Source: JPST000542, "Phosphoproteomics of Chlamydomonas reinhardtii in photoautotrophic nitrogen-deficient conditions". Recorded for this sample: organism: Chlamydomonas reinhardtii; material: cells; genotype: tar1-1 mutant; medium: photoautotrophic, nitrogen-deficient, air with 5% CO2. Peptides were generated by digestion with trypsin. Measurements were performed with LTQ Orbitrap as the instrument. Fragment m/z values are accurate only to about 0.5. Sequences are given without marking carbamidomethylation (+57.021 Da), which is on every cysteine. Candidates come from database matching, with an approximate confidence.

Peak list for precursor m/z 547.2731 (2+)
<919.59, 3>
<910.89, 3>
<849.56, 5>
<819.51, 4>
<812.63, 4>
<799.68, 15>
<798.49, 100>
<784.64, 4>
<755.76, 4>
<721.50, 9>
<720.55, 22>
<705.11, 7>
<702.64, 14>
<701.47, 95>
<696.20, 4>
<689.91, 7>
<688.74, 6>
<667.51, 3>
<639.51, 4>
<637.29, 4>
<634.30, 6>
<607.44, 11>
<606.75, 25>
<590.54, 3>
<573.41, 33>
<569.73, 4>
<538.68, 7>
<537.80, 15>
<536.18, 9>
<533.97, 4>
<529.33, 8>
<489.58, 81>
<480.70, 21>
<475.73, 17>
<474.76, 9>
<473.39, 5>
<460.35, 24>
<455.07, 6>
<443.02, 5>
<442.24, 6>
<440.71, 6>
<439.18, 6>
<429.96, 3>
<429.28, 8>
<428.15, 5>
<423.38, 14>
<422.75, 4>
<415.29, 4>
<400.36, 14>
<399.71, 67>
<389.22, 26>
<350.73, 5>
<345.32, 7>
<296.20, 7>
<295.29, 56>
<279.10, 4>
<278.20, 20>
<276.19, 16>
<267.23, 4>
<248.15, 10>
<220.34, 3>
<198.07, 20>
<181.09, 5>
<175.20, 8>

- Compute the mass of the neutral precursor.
  Neutral mass: 1092.532 Da; formula: (m/z − 1.00728) × 2.

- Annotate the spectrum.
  {"y1": 175.20, "b2-H3PO4": 198.07, "y2": 276.19, "b2-H2O or y5-H2O^2+": 278.20, "b3-H3PO4": 295.29, "y3": 389.22, "y7^2+": 399.71, "y4-H2O": 442.24, "y4": 460.35, "b5-H3PO4": 536.18, "y5": 573.41, "b6-H3PO4": 607.44, "b5": 634.30, "y6": 701.47, "y6 isotope": 702.64, "b7-H3PO4": 720.55, "b7-H3PO4 isotope": 721.50, "y7": 798.49, "y7 isotope": 799.68, "b8": 919.59}

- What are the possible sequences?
  1. S[+79.9663]QPQLALTR (secure, 99%)

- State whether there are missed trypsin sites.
  None were missed.

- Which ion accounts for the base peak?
  Peak at m/z 798.49, assigned y7: the last 7 residues (PQLALTR), charge 1+.